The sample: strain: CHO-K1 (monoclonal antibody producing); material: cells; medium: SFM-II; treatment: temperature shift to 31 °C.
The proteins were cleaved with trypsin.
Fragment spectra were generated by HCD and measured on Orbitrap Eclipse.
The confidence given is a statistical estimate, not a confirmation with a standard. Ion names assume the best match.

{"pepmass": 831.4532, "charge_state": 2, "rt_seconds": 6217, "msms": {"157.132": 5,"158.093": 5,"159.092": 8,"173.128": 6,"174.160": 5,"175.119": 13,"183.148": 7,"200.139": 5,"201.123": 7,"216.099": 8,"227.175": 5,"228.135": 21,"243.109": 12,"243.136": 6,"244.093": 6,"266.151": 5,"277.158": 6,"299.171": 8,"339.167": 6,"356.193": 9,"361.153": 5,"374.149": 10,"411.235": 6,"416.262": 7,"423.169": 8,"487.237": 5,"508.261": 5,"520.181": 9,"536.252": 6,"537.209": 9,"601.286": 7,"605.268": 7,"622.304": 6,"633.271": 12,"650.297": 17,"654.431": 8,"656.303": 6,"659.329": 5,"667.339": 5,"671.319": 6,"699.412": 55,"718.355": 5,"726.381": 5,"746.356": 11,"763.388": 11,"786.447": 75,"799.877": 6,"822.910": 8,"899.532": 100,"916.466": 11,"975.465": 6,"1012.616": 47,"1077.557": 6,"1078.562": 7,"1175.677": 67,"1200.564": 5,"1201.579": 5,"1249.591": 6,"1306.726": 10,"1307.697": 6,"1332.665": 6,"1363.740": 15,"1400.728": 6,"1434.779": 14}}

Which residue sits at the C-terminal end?
Arginine, written R.

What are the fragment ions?
175.119,y1
416.262,y3
699.412,y6
786.447,y7
899.532,y8
1012.616,y9
1175.677,y10
1306.726,y11
1363.740,y12
1434.779,y13
228.135,b2
299.171,b3
356.193,b4
487.237,b5
650.297,b6
763.388,b7
158.093,y1-17
339.167,b4-17
633.271,b6-17
746.356,b7-17
200.139,a2
622.304,a6
173.128,int(LS-28)
201.123,int(LS)
227.175,int(IL)
243.109,int(NAG)
277.158,int(YI)
374.149,int(NAGM)
423.169,int(AGMY)

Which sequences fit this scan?
INAGMYILSPSVLQR
Probability: 99%